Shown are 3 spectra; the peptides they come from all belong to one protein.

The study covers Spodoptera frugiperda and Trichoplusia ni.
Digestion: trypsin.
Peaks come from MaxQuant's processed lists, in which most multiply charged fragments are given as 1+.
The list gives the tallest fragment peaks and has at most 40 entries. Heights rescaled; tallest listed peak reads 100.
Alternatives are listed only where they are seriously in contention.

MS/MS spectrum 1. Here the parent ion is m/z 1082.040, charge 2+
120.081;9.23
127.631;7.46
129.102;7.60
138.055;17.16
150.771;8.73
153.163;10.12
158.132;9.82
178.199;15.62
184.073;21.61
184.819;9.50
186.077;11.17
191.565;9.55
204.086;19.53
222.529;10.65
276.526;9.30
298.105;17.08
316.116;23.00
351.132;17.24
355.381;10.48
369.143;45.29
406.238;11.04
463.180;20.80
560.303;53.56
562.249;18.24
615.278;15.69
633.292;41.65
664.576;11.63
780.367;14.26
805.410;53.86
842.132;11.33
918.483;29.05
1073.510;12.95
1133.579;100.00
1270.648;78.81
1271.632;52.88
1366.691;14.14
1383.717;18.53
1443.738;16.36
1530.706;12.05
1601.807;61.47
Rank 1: EADFVAFIHSQIGTSPTSQK
Match confidence: almost certain
Peak labels: 120.08 (imm F), 129.10 (y(1)-H2O), 298.11 (b(3)-H2O), 316.12 (b(3)), 463.18 (b(4)), 560.30 (y(5)), 562.25 (b(5)), 615.28 (b(6)-H2O), 633.29 (b(6)), 780.37 (b(7)), 805.41 (y(8)), 918.48 (y(9)), 1073.51 (p-NH3^2), 1133.58 (y(11)), 1270.65 (y(12)), 1366.69 (y(13)-NH3), 1383.72 (y(13)), 1601.81 (y(15))

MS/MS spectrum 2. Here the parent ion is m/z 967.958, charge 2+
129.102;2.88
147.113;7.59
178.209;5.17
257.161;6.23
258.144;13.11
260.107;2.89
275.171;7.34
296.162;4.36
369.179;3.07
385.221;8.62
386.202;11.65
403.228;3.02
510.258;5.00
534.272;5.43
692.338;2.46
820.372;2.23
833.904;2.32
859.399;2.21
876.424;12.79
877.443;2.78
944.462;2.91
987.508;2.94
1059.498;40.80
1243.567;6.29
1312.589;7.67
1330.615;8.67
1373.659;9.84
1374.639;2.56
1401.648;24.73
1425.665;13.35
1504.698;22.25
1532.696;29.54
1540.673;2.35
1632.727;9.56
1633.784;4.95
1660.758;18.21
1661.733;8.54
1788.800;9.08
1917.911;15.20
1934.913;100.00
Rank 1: (pyro)-QAIVDFMRDPSSAMQQK
Match confidence: almost certain
Peak labels: 129.10 (y(1)-H2O), 147.11 (y(1)), 257.16 (y(2)-H2O), 258.14 (y(2)-NH3), 260.11 (internal MQ), 275.17 (y(2)), 296.16 (b(3)), 385.22 (y(3)-H2O), 386.20 (y(3)-NH3), 403.23 (y(3)), 510.26 (b(5)), 534.27 (y(4)), 692.34 (y(6)), 820.37 (y(14)^2), 859.40 (y(8)-NH3), 876.42 (y(8)), 944.46 (b(8)), 1059.50 (b(9)), 1243.57 (b(11)), 1312.59 (b(12)-H2O), 1330.62 (b(12)), 1373.66 (a(13)), 1401.65 (b(13)), 1425.67 (y(12)), 1504.70 (a(14)), 1532.70 (b(14)), 1540.67 (y(13)), 1660.76 (b(15)), 1788.80 (b(16)), 1934.91 (p)

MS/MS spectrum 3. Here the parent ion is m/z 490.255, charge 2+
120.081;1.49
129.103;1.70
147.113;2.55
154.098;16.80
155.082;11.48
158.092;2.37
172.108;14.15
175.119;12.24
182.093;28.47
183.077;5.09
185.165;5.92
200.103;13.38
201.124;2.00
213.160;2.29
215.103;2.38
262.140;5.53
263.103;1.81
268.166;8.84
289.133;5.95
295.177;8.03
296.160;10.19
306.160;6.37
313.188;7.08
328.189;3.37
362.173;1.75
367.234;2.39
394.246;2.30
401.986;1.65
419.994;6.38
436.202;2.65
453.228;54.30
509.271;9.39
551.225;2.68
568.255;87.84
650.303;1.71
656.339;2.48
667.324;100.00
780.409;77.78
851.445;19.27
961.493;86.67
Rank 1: QAIVDFMR
Match confidence: almost certain
Peak labels: 120.08 (imm F), 158.09 (y(1)-NH3), 172.11 (a(2)), 175.12 (y(1)), 182.09 (b(2)-H2O), 183.08 (b(2)-NH3), 185.17 (internal IV-CO), 200.10 (b(2)), 213.16 (internal IV), 215.10 (internal VD), 263.10 (internal DF), 289.13 (y(2)-NH3), 295.18 (b(3)-H2O), 296.16 (b(3)-NH3), 306.16 (y(2)), 313.19 (b(3)), 328.19 (internal IVD), 362.17 (internal VDF), 394.25 (b(4)-H2O), 436.20 (y(3)-NH3), 453.23 (y(3)), 509.27 (b(5)-H2O), 551.23 (y(4)-NH3), 568.26 (y(4)), 650.30 (y(5)-NH3), 656.34 (b(6)-H2O), 667.32 (y(5)), 780.41 (y(6)), 851.45 (y(7))

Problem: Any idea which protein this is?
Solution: Protein disulfide-isomerase A5 (LOC113493919, A0A7E5VHF2, Trichoplusia ni).

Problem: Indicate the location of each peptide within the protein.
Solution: QAIVDFMR (254-261), QAIVDFMRDPSSAMQQK (254-270), EADFVAFIHSQIGTSPTSQK (503-522).

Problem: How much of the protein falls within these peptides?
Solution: The coverage comes to 37 of 644 residues, or 6%.